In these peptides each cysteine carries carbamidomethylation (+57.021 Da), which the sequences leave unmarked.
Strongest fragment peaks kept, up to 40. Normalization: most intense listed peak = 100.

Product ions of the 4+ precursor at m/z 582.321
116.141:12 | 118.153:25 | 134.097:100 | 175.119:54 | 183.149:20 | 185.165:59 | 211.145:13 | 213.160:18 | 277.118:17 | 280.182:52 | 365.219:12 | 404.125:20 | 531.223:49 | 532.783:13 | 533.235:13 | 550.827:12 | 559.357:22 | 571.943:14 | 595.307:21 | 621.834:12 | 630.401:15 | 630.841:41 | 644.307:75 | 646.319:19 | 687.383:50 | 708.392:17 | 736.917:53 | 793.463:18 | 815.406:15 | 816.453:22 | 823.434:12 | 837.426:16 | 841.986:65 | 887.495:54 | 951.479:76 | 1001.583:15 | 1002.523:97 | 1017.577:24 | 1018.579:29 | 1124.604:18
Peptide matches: {"[+28.0313]-VCENIPIVLCGNK[+28.0313]VDIK[+28.0313]DR": 0.90}
Molecular formula: C101H176N28O30S2; Calculated mass: 2325.2549 Da; Matched intensity: 50%; Cleavages seen: 9 of 18; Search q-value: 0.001; Source protein: GTP-binding nuclear protein Ran (Ran, P62827); Protein positions: 111-129; Neutral mass: 2325.255 Da; Stretches of unproven order: V1-N4, G11-D15, I16-D18
Assignments:
y1: 175.119
int. IP-CO: 183.149
int. IV-CO: 185.165
int. IP: 211.145
int. IV: 213.160
y4++: 280.182
int. CEN: 404.125
b4: 531.223
y9++: 550.827
y4: 559.357
y10-H2O++: 621.834
y10++: 630.841
b5: 644.307
y11++: 687.383
y12++: 736.917
y13++: 793.463
b7-NH3: 837.426
y14++: 841.986

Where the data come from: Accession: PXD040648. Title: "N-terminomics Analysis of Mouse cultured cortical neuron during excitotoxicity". The sample was obtained from Mus musculus. Experimental condition: strain: C57BL/6; material: primary cortical neurons (embryonic, 7 days in vitro); medium: neurobasal medium with B27; extract: N-terminal peptide enrichment (TAILS); fraction: fraction 1. Enzymatic digestion was performed using trypsin. Mass spectrometer: LTQ Orbitrap. Fragmentation method: HCD.